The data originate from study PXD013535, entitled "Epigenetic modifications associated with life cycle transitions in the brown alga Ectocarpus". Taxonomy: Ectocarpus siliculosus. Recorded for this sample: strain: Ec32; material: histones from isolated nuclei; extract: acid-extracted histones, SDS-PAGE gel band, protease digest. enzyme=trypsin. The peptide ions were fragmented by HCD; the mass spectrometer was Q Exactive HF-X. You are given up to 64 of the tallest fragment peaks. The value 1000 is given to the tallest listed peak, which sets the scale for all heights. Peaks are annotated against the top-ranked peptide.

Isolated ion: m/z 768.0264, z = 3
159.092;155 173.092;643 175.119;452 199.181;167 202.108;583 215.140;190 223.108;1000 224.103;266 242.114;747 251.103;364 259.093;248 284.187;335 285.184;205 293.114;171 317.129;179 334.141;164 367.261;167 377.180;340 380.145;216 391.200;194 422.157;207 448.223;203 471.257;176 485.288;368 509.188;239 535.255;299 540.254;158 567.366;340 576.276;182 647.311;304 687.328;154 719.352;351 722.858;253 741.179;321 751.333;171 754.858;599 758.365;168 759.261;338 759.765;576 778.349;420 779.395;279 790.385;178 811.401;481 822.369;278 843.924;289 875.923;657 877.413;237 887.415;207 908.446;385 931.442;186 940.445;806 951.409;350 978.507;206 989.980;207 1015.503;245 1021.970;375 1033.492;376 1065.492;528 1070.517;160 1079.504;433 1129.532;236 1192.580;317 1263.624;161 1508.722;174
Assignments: 391.200: y3 +PM[Oxidation]K, 448.223: y4 +G, 535.255: y5 +S, 751.333: y7 +SE, 822.369: y8 +A, 951.409: y9 +E, 1079.504: y10 +K, 540.254: y10(2+), 1192.580: y11 +I, 1263.624: y12 +A, 1508.722: y14 +C[Propionamide]A, 754.858: y14(2+), 811.401: y15(2+) +I, 875.923: y16(2+) +E, 940.445: y17(2+) +E, 1021.970: y18(2+) +Y, 1065.492: y19(2+) +S, 173.092: b2 +AT, 471.257: y5-CH4SO, 687.328: y7-CH4SO, 758.365: y8-CH4SO, 887.415: y9-CH4SO, 1015.503: y10-CH4SO, 722.858: y14-CH4SO(2+), 843.924: y16-CH4SO(2+), 908.446: y17-CH4SO(2+), 931.442: y17-H2O(2+), 989.980: y18-CH4SO(2+), 1033.492: y19-CH4SO(2+), 242.114: b3-H2O, 317.129: int(C[Propionamide]AA), 380.145: int(SYE), 422.157: int(YEE), 509.188: int(SYEE)
Match: ATSYEEIC[Propionamide]AAIKEASESGPM[Oxidation]K
How sure: 70%
Neutral mass: 2301.057 Da